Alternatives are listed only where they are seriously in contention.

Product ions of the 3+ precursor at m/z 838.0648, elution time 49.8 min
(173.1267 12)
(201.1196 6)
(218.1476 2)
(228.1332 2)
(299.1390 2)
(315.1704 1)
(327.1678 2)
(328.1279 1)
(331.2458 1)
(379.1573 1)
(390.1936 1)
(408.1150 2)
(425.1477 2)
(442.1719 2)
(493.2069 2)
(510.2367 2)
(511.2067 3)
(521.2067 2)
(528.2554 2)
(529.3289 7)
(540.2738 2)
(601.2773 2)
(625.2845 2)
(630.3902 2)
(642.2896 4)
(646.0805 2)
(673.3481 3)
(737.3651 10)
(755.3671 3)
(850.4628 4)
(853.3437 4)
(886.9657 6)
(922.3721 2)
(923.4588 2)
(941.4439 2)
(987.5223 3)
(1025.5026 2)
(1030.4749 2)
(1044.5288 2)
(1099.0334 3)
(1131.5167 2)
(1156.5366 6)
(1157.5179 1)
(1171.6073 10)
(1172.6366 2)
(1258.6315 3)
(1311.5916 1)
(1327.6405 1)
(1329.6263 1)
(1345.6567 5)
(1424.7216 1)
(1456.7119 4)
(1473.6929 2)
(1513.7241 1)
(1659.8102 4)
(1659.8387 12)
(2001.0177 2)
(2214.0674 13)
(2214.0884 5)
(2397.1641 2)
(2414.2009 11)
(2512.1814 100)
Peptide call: TVGS(+79.97)SNNISVQSSPSHGYTPTIAK (confidence 95%)
Mods: phosphorylation on S4; Matched intensity: 74%; Cleavages seen: 14 of 23; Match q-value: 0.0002; Observed mass: 2511.173 Da
Matched peaks: 173.1267: a(2)+; 201.1196: b(2)+; 218.1476: y(2)+; 228.1332: int(NI); 327.1678: b(4)-H3PO4+; 425.1477: b(4)+; 529.3289: y(5)+; 630.3902: y(6)+; 642.2896: b(7)-H3PO4+; 673.3481: y(13)++; 737.3651: y(14)++; 755.3671: b(8)-H3PO4+; 850.4628: y(8)+; 853.3437: b(8)+; 886.9657: y(17)++; 922.3721: b(9)-H2O+; 987.5223: y(9)+; 1044.5288: y(20)++; 1099.0334: b(22)-H3PO4++; 1156.5366: y(22)++; 1171.6073: y(11)+; 1258.6315: y(12)+; 1327.6405: y(13)-H2O+; 1345.6567: y(13)+; 1456.7119: y(14)-NH3+; 1659.8387: y(16)+; 2001.0177: y(19)+; 2214.0884: y(22)-H3PO4+; 2512.1814: p+

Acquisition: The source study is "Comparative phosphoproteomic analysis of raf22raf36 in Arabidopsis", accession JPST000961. Taxon: Arabidopsis thaliana. Digest: trypsin. The data come from TripleTOF 5600.